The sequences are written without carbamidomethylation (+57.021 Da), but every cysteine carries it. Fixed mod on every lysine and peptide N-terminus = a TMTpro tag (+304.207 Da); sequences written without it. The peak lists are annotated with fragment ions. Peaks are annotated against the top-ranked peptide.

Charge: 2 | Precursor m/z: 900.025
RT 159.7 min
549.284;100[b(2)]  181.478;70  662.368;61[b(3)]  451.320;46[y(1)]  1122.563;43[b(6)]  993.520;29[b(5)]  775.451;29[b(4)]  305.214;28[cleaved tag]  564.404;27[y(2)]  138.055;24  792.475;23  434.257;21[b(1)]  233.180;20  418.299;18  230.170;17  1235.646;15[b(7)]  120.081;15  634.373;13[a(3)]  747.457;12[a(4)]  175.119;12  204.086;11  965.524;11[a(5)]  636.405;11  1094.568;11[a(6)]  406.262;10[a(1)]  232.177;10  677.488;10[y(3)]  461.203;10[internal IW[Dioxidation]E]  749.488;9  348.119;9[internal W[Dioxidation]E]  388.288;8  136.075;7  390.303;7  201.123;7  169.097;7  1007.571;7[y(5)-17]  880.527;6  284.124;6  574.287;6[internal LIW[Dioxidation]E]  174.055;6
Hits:
1. EDLIW[Dioxidation]EILK | 90%
Elemental formula: C71[13C]14H137N13[15N]4O24
Share of listed intensity explained: 63%
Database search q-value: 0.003
Protein match: Serotransferrin (Tf, Q921I1)
Position in protein: 279-287

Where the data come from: Organisms in this study: Homo sapiens and Mus musculus. Enzymatic digestion was performed using trypsin. Recorded with HCD fragmentation (instrument: Orbitrap Eclipse).